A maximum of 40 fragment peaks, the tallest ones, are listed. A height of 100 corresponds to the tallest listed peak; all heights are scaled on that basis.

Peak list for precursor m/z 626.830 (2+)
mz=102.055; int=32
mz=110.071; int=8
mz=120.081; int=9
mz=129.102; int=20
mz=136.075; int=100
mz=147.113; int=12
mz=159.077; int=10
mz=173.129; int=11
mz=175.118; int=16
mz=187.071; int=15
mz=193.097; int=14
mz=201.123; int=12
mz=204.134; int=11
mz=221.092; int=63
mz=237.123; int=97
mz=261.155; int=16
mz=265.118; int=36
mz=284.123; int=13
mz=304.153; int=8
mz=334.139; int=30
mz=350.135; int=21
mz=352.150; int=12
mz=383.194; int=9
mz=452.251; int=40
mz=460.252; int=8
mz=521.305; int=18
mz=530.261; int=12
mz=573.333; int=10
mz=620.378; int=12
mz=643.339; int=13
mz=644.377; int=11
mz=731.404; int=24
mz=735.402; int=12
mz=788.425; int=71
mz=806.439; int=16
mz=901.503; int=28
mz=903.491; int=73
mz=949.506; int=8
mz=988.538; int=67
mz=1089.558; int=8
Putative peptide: TYSLGSALRPST
Probability: 0.99
Backbone bonds with an ion: 8 of 11
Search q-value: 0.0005
Organism: Homo sapiens
Precursor neutral mass: 1251.645 Da
Residues whose order the peaks leave open: T1-Y2, P10-T12
Identified fragments:
mz=102.055; int=32; ann=y_1-H2O
mz=110.071; int=8; ann=?
mz=120.081; int=9; ann=?
mz=129.102; int=20; ann=?
mz=136.075; int=100; ann=immonium Y
mz=147.113; int=12; ann=?
mz=159.077; int=10; ann=internal SA
mz=173.129; int=11; ann=internal SL-CO
mz=175.118; int=16; ann=?
mz=187.071; int=15; ann=?
mz=193.097; int=14; ann=?
mz=201.123; int=12; ann=internal SL
mz=204.134; int=11; ann=?
mz=221.092; int=63; ann=?
mz=237.123; int=97; ann=a_2
mz=261.155; int=16; ann=?
mz=265.118; int=36; ann=b_2
mz=284.123; int=13; ann=?
mz=304.153; int=8; ann=y_3
mz=334.139; int=30; ann=b_3-H2O
mz=350.135; int=21; ann=?
mz=352.150; int=12; ann=b_3
mz=383.194; int=9; ann=?
mz=452.251; int=40; ann=?
mz=460.252; int=8; ann=y_4
mz=521.305; int=18; ann=?
mz=530.261; int=12; ann=?
mz=573.333; int=10; ann=y_5
mz=620.378; int=12; ann=?
mz=643.339; int=13; ann=?
mz=644.377; int=11; ann=y_6
mz=731.404; int=24; ann=y_7
mz=735.402; int=12; ann=?
mz=788.425; int=71; ann=y_8
mz=806.439; int=16; ann=?
mz=901.503; int=28; ann=y_9
mz=903.491; int=73; ann=?
mz=949.506; int=8; ann=b_9
mz=988.538; int=67; ann=y_10
mz=1089.558; int=8; ann=?

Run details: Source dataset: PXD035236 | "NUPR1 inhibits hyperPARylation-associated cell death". organism=Homo sapiens. Conditions of this sample: strain: MiaPaCa-2; material: cell lysate immunoprecipitate; genotype: Flag-NUPR1 overexpression; treatment: glucose starvation; time: 24 h; extract: anti-Flag immunoprecipitation. Digest: trypsin. The fragmentation method was HCD, and the measurements were made on Q Exactive Plus.